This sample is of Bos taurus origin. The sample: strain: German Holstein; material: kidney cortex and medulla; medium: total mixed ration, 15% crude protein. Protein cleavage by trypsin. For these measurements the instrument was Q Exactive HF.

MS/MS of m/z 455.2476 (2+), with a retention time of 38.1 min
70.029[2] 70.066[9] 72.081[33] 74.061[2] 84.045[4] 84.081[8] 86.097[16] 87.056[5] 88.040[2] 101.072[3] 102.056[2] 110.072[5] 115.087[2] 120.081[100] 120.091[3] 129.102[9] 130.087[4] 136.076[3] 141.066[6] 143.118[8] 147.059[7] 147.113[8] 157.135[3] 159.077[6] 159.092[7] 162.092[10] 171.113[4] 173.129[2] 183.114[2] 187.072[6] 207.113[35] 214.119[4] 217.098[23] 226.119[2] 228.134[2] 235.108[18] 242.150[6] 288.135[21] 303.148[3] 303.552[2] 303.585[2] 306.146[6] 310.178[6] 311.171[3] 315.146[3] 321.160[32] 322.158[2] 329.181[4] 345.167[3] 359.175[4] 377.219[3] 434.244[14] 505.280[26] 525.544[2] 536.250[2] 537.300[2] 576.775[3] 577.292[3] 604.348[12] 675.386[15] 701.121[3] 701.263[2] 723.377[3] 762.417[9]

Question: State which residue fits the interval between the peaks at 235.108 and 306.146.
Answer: Measured gap 71.038 versus residue mass 71.037: a match to alanine (A).

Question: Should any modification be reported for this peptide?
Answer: Yes, the peptide has propionamide on C7.

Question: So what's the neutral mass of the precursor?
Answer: Computed: 908.481 Da. Method: (m/z − 1.00728) × 2.

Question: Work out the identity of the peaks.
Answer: y1 +K = 147.113, y2 +C(+71.04) = 321.160, y3 +L = 434.244, y4 +A = 505.280, y5 +V = 604.348, y6 +A = 675.386, y7 +S = 762.417, b2 +FS = 235.108, b3 +A = 306.146, y1-18 = 129.102, y1-17 = 130.087, y2-18 = 303.148, b2-18 = 217.098, b3-18 = 288.135, a2 = 207.113, int SA-18 = 141.066, int AV-28 = 143.118, int SA = 159.077, int AV = 171.113, int AVA = 242.150, int SAVA = 329.181, int ALC(+71.04) = 359.175, immonium V = 72.081, immonium K-17 = 84.081, immonium L/I = 86.097, immonium F = 120.081

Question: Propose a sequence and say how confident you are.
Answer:
- FSAVALC(+71.04)K (99%)

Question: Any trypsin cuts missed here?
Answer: None were missed.

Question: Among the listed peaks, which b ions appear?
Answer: b2 and b3.

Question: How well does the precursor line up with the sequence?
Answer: Theory gives m/z 455.2468; the error is then +1.8 ppm.

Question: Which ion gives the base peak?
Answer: m/z 120.081 is immonium F: the immonium ion of phenylalanine.